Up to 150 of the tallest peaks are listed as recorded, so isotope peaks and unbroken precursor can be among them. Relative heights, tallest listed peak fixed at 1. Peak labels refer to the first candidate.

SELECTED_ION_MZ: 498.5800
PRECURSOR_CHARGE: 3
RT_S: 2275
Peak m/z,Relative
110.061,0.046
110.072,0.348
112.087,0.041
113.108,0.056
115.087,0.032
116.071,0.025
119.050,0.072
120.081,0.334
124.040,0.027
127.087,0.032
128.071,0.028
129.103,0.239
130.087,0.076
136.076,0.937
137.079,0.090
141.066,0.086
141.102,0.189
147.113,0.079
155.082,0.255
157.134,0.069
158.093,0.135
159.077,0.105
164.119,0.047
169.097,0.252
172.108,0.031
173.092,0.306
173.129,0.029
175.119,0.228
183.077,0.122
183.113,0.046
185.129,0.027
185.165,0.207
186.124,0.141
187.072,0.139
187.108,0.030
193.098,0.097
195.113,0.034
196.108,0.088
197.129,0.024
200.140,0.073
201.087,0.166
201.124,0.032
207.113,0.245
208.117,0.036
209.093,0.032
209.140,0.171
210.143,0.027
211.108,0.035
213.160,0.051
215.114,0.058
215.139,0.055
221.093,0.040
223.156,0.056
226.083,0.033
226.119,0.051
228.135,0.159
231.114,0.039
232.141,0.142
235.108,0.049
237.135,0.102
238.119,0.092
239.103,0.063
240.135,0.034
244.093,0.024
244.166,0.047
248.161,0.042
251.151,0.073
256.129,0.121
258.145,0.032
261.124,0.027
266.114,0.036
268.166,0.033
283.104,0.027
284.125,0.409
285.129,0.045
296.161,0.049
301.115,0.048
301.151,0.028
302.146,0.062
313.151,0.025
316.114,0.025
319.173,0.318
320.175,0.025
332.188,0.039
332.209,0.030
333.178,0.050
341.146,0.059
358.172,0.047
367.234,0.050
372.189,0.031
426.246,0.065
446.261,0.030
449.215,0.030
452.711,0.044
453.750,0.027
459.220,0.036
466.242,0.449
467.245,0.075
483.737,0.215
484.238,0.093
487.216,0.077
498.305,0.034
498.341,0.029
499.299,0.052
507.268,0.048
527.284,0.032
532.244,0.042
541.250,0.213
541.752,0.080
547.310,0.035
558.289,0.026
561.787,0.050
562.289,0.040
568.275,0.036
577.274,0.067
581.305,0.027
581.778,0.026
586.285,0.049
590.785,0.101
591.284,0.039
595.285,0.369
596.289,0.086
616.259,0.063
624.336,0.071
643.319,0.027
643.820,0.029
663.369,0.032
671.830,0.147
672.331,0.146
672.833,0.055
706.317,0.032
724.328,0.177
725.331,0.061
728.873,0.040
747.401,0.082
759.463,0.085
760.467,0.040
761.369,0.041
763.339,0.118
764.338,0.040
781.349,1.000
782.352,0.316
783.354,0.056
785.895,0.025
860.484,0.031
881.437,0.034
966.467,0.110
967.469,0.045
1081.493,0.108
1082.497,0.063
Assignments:
y1	175.119
y2	232.141
y3	319.173
y4	466.242
y5	595.285
y6	724.328
y7	781.349
y8	966.467
y8 2+	483.737
y9	1081.493
y9 2+	541.250
y10 2+	590.785
b2	201.087
y1-NH3	158.093
y2-NH3	215.114
y3-NH3	302.146
y4-NH3	449.215
y5-H2O	577.274
y6-H2O	706.317
y7-H2O	763.339
y9-H2O 2+	532.244
y10-H2O 2+	581.778
b2-H2O	183.077
b3-H2O	296.161
b8-H2O	881.437
a2	173.092
internal AL-CO	157.134
internal GE-CO	159.077
internal AL	185.129
internal LV-CO	185.165
internal GE	187.072
internal FS-CO	207.113
internal LV	213.160
internal FS	235.108
internal DK[+57.0215]	301.151
internal GEE	316.114
internal DK[+57.0215]G	358.172
internal K[+57.0215]GE	372.189
internal DK[+57.0215]GE	487.216
imm R-NH3	112.087
imm F	120.081
internal FS-CO isotope	208.117
y3 isotope	320.175
y4 isotope	467.245
y8 2+ isotope	484.238
y9 2+ isotope	541.752
y10 2+ isotope	591.284
y5 isotope	596.289
y6 isotope	725.331
y7-H2O isotope	764.338
y7 isotope	782.352
y7 2nd isotope	783.354
y8 isotope	967.469
y9 isotope	1082.497
Match: EALVDK[+57.0215]GEEFSGR, probability 90%
Formula: C63H100N18O24 | Monoisotopic mass: 1492.7158 Da | Mass error: +1.6 ppm | Explained intensity: 49% | Cleavages seen: 11 of 12 | Protein: Cytochrome P450 2F2 (Cyp2f2, P33267) | Position in protein: 86-98 | Observed mass: 1492.718 Da

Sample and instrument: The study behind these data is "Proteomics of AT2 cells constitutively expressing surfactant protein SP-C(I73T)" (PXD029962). Species: Mus musculus. The sample: strain: C57BL/6J; material: isolated lung alveolar type 2 cells; genotype: Sftpc I73T knock-in with Emc3 deletion in AT2 cells (I73T/CreERT;Emc3 flox/flox). Protease for the digest: trypsin. Mass spectrometer: Q Exactive HF. Fragmentation method: HCD.